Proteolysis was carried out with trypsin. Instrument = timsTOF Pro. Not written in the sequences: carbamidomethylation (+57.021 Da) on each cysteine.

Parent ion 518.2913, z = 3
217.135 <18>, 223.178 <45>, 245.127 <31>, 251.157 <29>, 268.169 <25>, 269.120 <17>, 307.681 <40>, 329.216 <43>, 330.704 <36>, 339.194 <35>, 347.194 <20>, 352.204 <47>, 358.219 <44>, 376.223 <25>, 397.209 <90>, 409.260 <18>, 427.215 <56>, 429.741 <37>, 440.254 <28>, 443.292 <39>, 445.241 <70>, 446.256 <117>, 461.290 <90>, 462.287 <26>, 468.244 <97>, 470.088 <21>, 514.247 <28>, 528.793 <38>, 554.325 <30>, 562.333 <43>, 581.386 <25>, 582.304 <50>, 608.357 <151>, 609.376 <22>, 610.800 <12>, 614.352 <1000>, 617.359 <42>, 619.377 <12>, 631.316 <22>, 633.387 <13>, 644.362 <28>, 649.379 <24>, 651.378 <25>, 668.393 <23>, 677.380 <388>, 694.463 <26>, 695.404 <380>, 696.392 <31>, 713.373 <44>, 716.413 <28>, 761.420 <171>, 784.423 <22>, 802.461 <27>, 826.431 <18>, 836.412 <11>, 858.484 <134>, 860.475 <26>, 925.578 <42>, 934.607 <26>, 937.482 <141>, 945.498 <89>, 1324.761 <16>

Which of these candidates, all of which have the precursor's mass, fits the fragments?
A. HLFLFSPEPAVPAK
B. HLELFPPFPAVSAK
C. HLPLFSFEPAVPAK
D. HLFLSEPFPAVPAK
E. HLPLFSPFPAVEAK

The answer is E.

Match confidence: 99%
Peak annotations: {"y3": 347.194, "y4": 446.256, "y6": 614.352, "y6²⁺": 307.681, "y7": 761.420, "y8": 858.484, "y8²⁺": 429.741, "y9": 945.498, "b4": 461.290, "b5": 608.357, "b6-H2O": 677.380, "b6-H2O²⁺": 339.194, "internal PF-CO": 217.135, "internal PF": 245.127, "internal PAVE": 397.209, "internal PAVEA": 468.244}